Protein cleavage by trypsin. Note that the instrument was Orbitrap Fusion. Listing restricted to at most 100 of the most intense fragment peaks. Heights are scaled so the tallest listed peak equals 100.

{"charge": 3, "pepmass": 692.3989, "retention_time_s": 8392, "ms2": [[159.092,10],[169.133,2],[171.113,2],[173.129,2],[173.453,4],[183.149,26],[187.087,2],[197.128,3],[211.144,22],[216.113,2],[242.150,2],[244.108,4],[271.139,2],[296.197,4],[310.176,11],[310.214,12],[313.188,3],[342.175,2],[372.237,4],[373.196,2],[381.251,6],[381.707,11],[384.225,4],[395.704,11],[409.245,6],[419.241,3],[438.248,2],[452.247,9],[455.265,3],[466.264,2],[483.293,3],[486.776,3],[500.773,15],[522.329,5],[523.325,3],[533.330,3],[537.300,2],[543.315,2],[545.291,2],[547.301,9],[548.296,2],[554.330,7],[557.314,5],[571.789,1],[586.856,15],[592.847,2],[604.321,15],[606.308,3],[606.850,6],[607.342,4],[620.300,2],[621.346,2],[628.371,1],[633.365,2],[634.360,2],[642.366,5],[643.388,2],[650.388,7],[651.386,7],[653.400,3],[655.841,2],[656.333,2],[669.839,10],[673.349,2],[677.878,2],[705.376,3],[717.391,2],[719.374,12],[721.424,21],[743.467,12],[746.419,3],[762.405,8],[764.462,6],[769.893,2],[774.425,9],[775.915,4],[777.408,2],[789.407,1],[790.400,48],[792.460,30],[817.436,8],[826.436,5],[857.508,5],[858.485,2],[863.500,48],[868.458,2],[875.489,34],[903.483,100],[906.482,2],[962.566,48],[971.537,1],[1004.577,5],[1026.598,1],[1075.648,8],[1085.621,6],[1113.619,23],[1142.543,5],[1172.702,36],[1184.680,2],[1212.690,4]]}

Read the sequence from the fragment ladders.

Neutral precursor mass: 2074.175 Da, from m/z 692.3989 at charge 3+.

y series read C-terminus first; origin at water plus a proton (19.018):
y2 310.176: +291.158 = a gap consistent with K + Y
y3 409.245: +99.069 = V
y4 522.329: +113.084 = L/I
y5 650.388: +128.059 = Q
y6 721.424: +71.036 = A
y7 792.460: +71.036 = A
y8 863.500: +71.040 = A
y9 962.566: +99.066 = V
y10 1075.648: +113.082 = L/I
y11 1172.702: +97.054 = P
Subtract the last y ion from the whole peptide (MH+): 902.48 = residues not identified by this step

Series: b; read from: N-terminus; start: a proton (1.007):
b ion 419.241: +418.234 = residues not identified by this step
b ion 547.301: +128.060 = Q
b ion 604.321: +57.020 = G
b ion 790.400: +186.079 = W
b ion 903.483: +113.083 = L/I
b ion 1113.619: +210.136 = a gap consistent with L/I + P
b ion 1212.690: +99.071 = V

So far the sequence reads [418.234]QGWLPLVAAAQLV[291.158], with masses in place of the unread parts. Read L as L or I.

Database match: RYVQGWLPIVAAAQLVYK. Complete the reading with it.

The gap of 418.234 is RYV, calculated 418.233.
The gap of 291.158 is YK, calculated 291.158.
The whole peptide comes to 2074.173 Da, against 2074.175 measured.

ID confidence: near certain
Matched peaks: 903.483 b7, 962.566 y9, 863.500 y8, 790.400 b6, 1172.702 y11, 875.489 a7, 792.460 y7, 183.149 int. LP-CO, 1113.619 b9, 211.144 int. LP, 721.424 y6, 604.321 b5, 500.773 b8 2+, 586.856 y11 2+, 310.214 int. PIV, 310.176 y2, 395.704 b6 2+, 159.092 imm. W, 452.247 b7 2+, 547.301 b4, 1075.648 y10, 762.405 a6, 650.388 y5, 1085.621 a9, 606.850 b10 2+, 381.251 int. PIVA, 409.245 y3, 557.314 b9 2+, 642.366 b11 2+, 522.329 y4, 244.108 int. GW, 1212.690 b10, 384.225 int. AAQL, 313.188 int. AQL, 523.325 int. PIVAAA, 419.241 b3, 633.365 y5-NH3, 171.113 int. VA, 242.150 int. QL, 271.139 int. AAQ, 216.113 int. GW-CO, 342.175 int. AAAQ